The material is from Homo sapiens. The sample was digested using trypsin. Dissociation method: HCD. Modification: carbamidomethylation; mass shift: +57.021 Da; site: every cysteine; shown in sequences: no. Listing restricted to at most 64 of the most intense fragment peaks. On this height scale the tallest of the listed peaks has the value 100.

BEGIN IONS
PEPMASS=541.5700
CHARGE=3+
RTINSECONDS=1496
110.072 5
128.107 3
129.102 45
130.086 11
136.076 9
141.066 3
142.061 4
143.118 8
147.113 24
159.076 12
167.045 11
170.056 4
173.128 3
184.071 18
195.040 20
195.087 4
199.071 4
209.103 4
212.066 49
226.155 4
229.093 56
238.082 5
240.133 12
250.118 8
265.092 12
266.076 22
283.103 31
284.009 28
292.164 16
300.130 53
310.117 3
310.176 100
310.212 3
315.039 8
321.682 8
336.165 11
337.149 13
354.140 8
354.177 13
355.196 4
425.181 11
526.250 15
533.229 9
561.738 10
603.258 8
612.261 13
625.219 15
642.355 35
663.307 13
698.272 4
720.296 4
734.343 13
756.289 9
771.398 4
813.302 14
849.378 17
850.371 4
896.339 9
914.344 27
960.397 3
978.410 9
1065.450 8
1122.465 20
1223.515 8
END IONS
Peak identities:
147.113,y1
310.176,y2
526.250,y4
663.307,y5
734.343,y6
849.378,y7
978.410,y8
1065.450,y9
533.229,y9^2
1122.465,y10
561.738,y10^2
1223.515,y11
612.261,y11^2
229.093,b2
300.130,b3
129.102,y1-H2O
130.086,y1-NH3
292.164,y2-H2O
960.397,y8-H2O
603.258,y11-H2O^2
212.066,b2-NH3
283.103,b3-NH3
141.066,TG-H2O internal
159.076,TG internal
209.103,AH internal
354.140,HTD internal
110.072,immonium H
136.076,immonium Y
Top hit: NNAVTGSEDAHTDYK isolated at M+1
Confidence: probable, 90%
PTMs: none
Formula: C66H100N20O28
Source protein: UDP-N-acetylglucosamine transferase subunit ALG13 (ALG13, Q9NP73)
Protein positions: 397-411